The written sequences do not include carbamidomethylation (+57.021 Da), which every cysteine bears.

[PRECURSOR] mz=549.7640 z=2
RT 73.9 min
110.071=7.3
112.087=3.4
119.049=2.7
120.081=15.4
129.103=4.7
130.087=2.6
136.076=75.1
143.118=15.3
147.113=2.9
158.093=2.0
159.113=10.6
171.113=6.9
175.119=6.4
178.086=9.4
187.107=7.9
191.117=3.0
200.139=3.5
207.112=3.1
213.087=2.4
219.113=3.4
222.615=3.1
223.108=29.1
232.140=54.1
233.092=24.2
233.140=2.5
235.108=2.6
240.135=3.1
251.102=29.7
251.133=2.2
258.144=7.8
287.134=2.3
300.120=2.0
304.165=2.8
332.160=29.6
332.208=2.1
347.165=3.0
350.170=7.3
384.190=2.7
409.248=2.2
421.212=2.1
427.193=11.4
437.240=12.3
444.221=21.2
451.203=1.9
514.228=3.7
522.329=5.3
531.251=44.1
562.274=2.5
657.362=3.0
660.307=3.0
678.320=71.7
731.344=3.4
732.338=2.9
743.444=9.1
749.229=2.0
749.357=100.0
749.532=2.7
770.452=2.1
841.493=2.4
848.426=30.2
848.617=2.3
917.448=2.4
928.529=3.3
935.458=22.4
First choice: YSVAFSPDGR
Conf.: 0.99
Lower-ranked matches: nothing close
Formula: C49H71N13O16
Precursor mass error: -0.7 ppm
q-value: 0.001
Species: Mus musculus
Residues the ladder does not order: none
Peak assignments:
110.071=7.3 unknown
112.087=3.4 imm(R-17)
119.049=2.7 unknown
120.081=15.4 imm(F)
129.103=4.7 unknown
130.087=2.6 unknown
136.076=75.1 imm(Y)
143.118=15.3 internal VA-28
147.113=2.9 unknown
158.093=2.0 y1-17
159.113=10.6 internal SV-28
171.113=6.9 internal VA
175.119=6.4 y1
178.086=9.4 unknown
187.107=7.9 internal SV
191.117=3.0 internal AF-28
200.139=3.5 unknown
207.112=3.1 internal FS-28
213.087=2.4 internal PD
219.113=3.4 internal AF
222.615=3.1 unknown
223.108=29.1 a2
232.140=54.1 y2
233.092=24.2 b2-18
233.140=2.5 unknown
235.108=2.6 internal FS
240.135=3.1 internal SVA-18
251.102=29.7 b2
251.133=2.2 unknown
258.144=7.8 internal SVA
287.134=2.3 unknown
300.120=2.0 internal SPD
304.165=2.8 unknown
332.160=29.6 b3-18
332.208=2.1 unknown
347.165=3.0 y3
350.170=7.3 b3
384.190=2.7 unknown
409.248=2.2 unknown
421.212=2.1 b4
427.193=11.4 y4-17
437.240=12.3 unknown
444.221=21.2 y4
451.203=1.9 unknown
514.228=3.7 y5-17
522.329=5.3 unknown
531.251=44.1 y5
562.274=2.5 unknown
657.362=3.0 unknown
660.307=3.0 y6-18
678.320=71.7 y6
731.344=3.4 y7-18
732.338=2.9 y7-17
743.444=9.1 unknown
749.229=2.0 unknown
749.357=100.0 y7
749.532=2.7 unknown
770.452=2.1 unknown
841.493=2.4 unknown
848.426=30.2 y8
848.617=2.3 unknown
917.448=2.4 y9-18
928.529=3.3 unknown
935.458=22.4 y9

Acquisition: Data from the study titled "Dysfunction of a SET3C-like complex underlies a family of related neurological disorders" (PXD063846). The sample was obtained from Mus musculus. The digesting enzyme was trypsin. Ions fragmented via HCD.